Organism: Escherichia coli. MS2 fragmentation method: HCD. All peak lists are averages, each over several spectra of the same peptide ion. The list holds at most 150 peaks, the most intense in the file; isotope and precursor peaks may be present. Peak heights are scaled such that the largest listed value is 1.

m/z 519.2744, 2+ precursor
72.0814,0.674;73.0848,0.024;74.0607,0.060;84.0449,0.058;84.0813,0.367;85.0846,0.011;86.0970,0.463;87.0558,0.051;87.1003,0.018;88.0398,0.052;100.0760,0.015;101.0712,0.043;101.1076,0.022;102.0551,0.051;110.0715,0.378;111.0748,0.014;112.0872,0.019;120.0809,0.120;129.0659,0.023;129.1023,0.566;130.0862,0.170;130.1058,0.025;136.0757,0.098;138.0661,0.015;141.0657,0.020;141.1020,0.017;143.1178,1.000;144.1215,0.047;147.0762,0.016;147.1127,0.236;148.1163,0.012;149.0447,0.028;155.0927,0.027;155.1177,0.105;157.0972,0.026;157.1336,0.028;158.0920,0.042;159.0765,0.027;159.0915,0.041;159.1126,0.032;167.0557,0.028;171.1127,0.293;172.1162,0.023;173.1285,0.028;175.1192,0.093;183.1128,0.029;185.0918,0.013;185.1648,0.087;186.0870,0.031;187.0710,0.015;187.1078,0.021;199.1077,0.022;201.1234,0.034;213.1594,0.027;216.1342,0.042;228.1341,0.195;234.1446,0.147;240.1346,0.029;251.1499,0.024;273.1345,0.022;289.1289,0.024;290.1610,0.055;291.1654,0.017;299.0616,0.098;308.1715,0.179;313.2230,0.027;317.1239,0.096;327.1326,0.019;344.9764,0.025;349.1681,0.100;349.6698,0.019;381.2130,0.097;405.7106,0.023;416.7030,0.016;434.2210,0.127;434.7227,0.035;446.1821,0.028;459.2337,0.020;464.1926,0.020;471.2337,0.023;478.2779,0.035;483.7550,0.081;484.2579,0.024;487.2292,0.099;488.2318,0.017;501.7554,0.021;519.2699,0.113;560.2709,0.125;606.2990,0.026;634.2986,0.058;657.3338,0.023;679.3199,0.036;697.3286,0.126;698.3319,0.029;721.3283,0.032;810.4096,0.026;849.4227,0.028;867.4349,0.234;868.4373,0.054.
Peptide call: AVGLHY[Oxidation]FSK - 99%
Modifications: oxidation on Y6
Molecular formula: C49H72N12O13
Monoisotopic mass: 1036.5342 Da
Backbone bonds with an ion: 8 of 8
Order not fixed by the main ion series: none
Interpreted peaks:
147.1127: y1
234.1446: y2
381.2130: y3
560.2709: y4
697.3286: y5
349.1681: y5^2+
810.4096: y6
405.7106: y6^2+
867.4349: y7
434.2210: y7^2+
483.7550: y8^2+
171.1127: b2
228.1341: b3
478.2779: b5
657.3338: b6
129.1023: y1-H2O
130.0862: y1-NH3
216.1342: y2-H2O
679.3199: y5-H2O
849.4227: y7-H2O
143.1178: a2
519.2699: prec^2+
157.0972: VG internal
251.1499: LH internal
289.1289: HY[Oxidation]-CO internal
308.1715: GLH internal
317.1239: HY[Oxidation] internal
327.1326: Y[Oxidation]F internal
464.1926: HY[Oxidation]F internal
487.2292: GLHY[Oxidation] internal
72.0814: imm V
84.0813: imm K-NH3
86.0970: imm L/I
101.1076: imm K
110.0715: imm H
120.0809: imm F
136.0757: imm Y
73.0848: imm V iso1
85.0846: imm K-NH3 iso1
87.1003: imm L/I iso1
111.0748: imm H iso1
130.1058: y1-H2O iso1
144.1215: a2 iso1
148.1163: y1 iso1
172.1162: b2 iso1
349.6698: y5^2+ iso1
434.7227: y7^2+ iso1
484.2579: y8^2+ iso1
488.2318: GLHY[Oxidation] internal iso1
698.3319: y5 iso1
868.4373: y7 iso1